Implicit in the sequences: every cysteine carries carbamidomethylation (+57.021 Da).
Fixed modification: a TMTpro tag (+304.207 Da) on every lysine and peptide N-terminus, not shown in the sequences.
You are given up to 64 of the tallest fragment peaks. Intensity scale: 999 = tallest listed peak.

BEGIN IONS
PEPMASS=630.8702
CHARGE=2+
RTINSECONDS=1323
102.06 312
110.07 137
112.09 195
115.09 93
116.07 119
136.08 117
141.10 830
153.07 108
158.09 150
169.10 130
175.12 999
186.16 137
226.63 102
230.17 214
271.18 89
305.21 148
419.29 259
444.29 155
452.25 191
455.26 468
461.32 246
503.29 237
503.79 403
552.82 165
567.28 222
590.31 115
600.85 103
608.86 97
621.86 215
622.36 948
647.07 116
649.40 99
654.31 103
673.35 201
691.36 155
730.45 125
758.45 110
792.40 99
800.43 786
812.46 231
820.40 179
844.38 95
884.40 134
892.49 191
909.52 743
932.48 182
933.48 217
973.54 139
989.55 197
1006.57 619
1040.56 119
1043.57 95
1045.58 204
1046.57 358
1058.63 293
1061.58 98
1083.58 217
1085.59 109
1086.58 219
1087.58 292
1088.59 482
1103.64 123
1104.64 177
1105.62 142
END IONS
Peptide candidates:
1. RPAETNLR 0.90
Mods: only the fixed ones
Molecular formula: C47[13C]7H94N16[15N]2O16
Error: -1.0 ppm
Intensity explained: 31%
Species: Homo sapiens
Neutral mass: 1259.726 Da
Annotation:
* 175.12 = y1
* 622.36 = parent-17^2+
* 800.43 = y7
* 102.06 = imm(E)
* 461.32 = b1
* 503.29 = y4
* 621.86 = parent-18^2+
* 112.09 = imm(R-17)
* 158.09 = y1-17
* 305.21 = intact tag
* 973.54 = b6
* 730.45 = a4
* 758.45 = b4
* 271.18 = y2-17

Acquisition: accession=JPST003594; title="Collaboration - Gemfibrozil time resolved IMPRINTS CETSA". This sample is of Homo sapiens origin. Experimental condition: strain: PC3; fraction: 5. Cleaved with trypsin. The fragmentation method was HCD, and the measurements were made on Q Exactive.